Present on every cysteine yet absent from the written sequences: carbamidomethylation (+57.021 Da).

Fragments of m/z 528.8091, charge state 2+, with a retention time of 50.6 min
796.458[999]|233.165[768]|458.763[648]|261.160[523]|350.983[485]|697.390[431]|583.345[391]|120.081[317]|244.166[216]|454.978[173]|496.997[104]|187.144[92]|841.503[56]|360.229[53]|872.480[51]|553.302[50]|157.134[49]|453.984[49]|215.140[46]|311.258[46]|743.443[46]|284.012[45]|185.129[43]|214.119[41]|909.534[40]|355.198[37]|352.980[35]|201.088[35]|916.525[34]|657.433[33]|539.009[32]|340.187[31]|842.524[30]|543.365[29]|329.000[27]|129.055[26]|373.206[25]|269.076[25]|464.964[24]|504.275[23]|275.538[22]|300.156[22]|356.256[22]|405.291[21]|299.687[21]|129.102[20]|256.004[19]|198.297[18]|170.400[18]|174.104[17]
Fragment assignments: y2+ at 244.166, y3+ at 373.206, y5+ at 583.345, y6+ at 697.390, y7+ at 796.458, y8+ at 909.534, b2+ at 261.160, b3+ at 360.229, y1-H2O+ at 129.102, y3-H2O+ at 355.198, a2+ at 233.165, int(VN) at 214.119, int(PLE) at 340.187, immonium F at 120.081
Hits:
#1 FLVNPLEPK - firm
PTMs: none
Elemental formula: C51H81N11O13
Backbone bonds with an ion: 6 of 8
Order not shown by the fragments: P5-L6, P8-K9

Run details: Organism: Homo sapiens. Fragmentation = HCD.